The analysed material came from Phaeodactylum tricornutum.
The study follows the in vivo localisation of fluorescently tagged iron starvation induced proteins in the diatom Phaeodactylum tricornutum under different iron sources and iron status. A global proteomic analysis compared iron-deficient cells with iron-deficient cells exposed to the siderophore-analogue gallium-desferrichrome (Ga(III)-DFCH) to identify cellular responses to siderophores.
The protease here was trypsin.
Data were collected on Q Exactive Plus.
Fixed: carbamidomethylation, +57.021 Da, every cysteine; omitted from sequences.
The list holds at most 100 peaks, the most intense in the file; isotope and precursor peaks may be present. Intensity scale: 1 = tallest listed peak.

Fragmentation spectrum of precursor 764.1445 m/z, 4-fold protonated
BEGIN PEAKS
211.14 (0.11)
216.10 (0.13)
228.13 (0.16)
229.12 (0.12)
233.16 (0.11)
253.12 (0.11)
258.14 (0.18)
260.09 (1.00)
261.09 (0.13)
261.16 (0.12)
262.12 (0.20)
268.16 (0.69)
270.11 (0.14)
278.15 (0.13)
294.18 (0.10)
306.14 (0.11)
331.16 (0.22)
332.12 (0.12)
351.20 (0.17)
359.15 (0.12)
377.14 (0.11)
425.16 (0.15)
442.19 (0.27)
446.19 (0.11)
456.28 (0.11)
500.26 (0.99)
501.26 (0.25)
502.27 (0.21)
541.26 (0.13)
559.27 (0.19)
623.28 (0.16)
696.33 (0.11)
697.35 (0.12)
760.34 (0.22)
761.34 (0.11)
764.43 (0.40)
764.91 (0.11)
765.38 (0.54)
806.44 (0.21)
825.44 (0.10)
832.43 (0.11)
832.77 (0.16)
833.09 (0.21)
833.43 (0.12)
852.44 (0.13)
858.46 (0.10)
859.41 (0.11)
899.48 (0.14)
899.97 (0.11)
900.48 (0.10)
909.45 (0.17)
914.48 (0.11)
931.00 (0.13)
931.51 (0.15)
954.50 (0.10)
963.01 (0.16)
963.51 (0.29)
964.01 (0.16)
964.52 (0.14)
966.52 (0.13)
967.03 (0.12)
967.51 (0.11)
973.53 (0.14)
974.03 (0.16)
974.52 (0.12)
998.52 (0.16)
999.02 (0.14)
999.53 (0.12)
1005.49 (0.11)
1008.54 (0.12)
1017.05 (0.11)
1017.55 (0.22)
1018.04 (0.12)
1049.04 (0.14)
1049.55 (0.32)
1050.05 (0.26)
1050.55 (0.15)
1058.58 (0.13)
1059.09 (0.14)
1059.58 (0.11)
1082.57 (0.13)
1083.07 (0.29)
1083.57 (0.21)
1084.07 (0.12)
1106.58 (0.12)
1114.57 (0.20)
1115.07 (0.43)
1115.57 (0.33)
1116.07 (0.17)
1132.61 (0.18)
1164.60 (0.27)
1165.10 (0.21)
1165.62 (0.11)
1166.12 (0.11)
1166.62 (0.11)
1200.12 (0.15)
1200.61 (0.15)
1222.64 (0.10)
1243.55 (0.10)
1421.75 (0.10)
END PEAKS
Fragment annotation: b_3 260.09 | b_3 iso1 261.09 | y_2 261.16 | internal PAV 268.16 | a_4 331.16 | b_4 359.15 | b_5 446.19 | b_6-H2O 541.26 | b_6 559.27 | y_5 623.28 | y_6 760.34 | y_6 iso1 761.34 | y_22+++ 832.43 | y_22+++ iso1 832.77 | y_22+++ iso2 833.09 | y_22+++ iso3 833.43 | y_7 859.41 | y_15++ 914.48 | y_16-CH4SO++ 931.00 | y_16-CH4SO++ iso1 931.51 | y_16-NH3++ 954.50 | y_16++ 963.01 | y_16++ iso1 963.51 | y_16++ iso2 964.01 | y_16++ iso3 964.52 | y_17++ 998.52 | y_17++ iso1 999.02 | y_18-CH4SO++ 1017.05 | y_18-CH4SO++ iso1 1017.55 | y_18++ 1049.04 | y_18++ iso1 1049.55 | y_18++ iso2 1050.05 | y_18++ iso3 1050.55 | y_19-CH4SO++ 1082.57 | y_19-CH4SO++ iso1 1083.07 | y_19-CH4SO++ iso2 1083.57 | y_19-CH4SO++ iso3 1084.07 | y_19++ 1114.57 | y_19++ iso1 1115.07 | y_19++ iso2 1115.57 | y_19++ iso3 1116.07
Interpretation: SGDVSLPAVMTAPLRPDIVQFVHTNM[Oxidation]NK (99%)
Modified residues: oxidation on M26
Calculated mass: 3052.5474 Da
Intensity explained: 47%
Bond coverage: 13 of 27
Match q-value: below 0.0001
Order taken from the database: S1-D3, P7-V9, L14-F21, T24-M26, N27-K28